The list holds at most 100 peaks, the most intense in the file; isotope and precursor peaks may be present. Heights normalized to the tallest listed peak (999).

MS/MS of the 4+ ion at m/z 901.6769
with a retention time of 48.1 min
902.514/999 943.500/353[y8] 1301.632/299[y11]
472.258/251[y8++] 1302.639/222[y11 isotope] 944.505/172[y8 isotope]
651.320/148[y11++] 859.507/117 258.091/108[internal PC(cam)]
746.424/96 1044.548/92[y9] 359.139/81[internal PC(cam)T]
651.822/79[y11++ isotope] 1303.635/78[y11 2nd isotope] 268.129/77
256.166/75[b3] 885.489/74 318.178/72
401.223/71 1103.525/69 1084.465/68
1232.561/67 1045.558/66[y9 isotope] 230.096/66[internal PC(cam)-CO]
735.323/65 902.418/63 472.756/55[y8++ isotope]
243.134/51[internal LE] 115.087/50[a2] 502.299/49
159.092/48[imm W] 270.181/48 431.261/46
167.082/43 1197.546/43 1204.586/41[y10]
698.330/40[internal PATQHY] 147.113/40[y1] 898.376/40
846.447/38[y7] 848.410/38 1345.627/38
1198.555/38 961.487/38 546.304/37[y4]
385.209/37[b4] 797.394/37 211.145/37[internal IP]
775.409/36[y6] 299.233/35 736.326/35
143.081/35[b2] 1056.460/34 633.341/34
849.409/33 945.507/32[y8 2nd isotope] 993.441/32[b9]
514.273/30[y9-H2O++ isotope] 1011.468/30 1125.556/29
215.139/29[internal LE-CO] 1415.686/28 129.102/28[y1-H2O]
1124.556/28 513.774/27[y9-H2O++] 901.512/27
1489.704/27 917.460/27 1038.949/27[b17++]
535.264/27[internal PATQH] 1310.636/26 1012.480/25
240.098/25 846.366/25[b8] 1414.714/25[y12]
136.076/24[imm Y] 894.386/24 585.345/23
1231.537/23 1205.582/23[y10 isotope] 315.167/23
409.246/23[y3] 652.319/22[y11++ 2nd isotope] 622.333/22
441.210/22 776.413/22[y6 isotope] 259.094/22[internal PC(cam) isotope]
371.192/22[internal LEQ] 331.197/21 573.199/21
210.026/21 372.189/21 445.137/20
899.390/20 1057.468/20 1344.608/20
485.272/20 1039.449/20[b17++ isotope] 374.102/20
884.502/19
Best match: AALEQDM(ox)AFWYGPHWQEIIPC(cam)TPATQHYVK
Probability: 99%
Calculated monoisotopic mass: 3602.6751 Da; Precursor error: +0.9 ppm; Explained intensity: 50%; Bonds covered: 16 of 29; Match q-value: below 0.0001; Protein: Heme oxygenase 1 (Hmox1, P14901); Organism: Mus musculus; Observed mass: 3602.678 Da; Residues whose order the peaks leave open: Q5-A8, W10-E17, T25-Q26, Y28-V29

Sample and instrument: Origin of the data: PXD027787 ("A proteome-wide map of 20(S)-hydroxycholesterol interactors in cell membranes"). Source species: Mus musculus. Conditions of this sample: strain: NIH3T3; material: cell lysate; extract: biotinylated 20(S)-hydroxycholesterol probe pulldown. The protease used was trypsin. Fragmentation type: HCD.